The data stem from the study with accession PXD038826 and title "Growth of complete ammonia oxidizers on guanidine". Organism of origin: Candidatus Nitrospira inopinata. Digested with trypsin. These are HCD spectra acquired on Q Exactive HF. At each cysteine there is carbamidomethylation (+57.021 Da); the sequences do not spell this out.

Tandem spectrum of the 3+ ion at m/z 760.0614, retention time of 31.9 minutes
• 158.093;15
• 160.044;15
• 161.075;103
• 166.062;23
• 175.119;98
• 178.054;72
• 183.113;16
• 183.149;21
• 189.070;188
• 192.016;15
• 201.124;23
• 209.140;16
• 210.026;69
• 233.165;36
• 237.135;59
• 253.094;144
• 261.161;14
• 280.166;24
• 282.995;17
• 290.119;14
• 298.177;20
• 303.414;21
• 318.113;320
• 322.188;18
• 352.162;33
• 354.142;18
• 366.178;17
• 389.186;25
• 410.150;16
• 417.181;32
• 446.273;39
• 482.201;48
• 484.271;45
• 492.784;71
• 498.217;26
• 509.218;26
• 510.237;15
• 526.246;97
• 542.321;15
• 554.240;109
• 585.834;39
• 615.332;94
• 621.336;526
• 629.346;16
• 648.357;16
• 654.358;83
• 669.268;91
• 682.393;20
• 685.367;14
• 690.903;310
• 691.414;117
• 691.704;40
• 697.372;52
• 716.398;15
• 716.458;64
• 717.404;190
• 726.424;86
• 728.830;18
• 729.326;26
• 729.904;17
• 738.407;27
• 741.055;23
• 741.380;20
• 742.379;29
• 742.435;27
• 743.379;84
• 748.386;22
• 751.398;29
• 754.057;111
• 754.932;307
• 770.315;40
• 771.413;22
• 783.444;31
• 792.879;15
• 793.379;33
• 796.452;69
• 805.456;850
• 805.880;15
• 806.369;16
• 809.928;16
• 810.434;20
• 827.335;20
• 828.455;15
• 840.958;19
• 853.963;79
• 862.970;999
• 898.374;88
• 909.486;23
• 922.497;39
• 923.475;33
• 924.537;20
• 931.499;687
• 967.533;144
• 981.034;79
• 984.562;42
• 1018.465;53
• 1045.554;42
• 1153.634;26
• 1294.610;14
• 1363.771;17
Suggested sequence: GMEVHDTGAPISVPVGRETLGR (near certain)
Formula: C96H160N30O32S
Precursor error: +3.9 ppm
Explained intensity: 74%
Cleavages seen: 15 of 21
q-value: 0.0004
Source protein: ATP synthase subunit beta (atpD, A0A0S4KNY5)
Organism: Candidatus Nitrospira
Precursor neutral mass: 2277.162 Da
Order not shown by the fragments: P14-E18, T19-G21
Fragment assignments: {"y1-NH3+": 158.093, "a2+": 161.075, "y1+": 175.119, "int(IS-H2O)": 183.113, "b2+": 189.070, "int(IS)": 201.124, "int(VH-CO)": 209.140, "int(VH)": 237.135, "int(HD)": 253.094, "int(PIS-H2O)": 280.166, "a3+": 290.119, "int(PIS)": 298.177, "b3+": 318.113, "int(VHD)": 352.162, "int(HDT)": 354.142, "int(EVH)": 366.178, "a4+": 389.186, "b4+": 417.181, "y4+": 446.273, "y9-NH3++": 484.271, "y9++": 492.784, "b10++": 498.217, "a5+": 526.246, "y10++": 542.321, "b5+": 554.240, "y11++": 585.834, "y19+++": 654.358, "b6+": 669.268, "y13-NH3++": 682.393, "y13++": 690.903, "y20+++": 697.372, "y14++": 726.424, "y21+++": 741.055, "p-H2O+++": 754.057, "y15++": 754.932, "b7+": 770.315, "y7-NH3+": 771.413, "y16-H2O++": 796.452, "y16++": 805.456, "b8+": 827.335, "y17-H2O++": 853.963, "y17++": 862.970, "b9+": 898.374, "y18-H2O++": 922.497, "y18++": 931.499, "y9-NH3+": 967.533, "y19++": 981.034, "y9+": 984.562, "y20++": 1045.554, "y11-NH3+": 1153.634, "b13+": 1294.610, "y13-NH3+": 1363.771}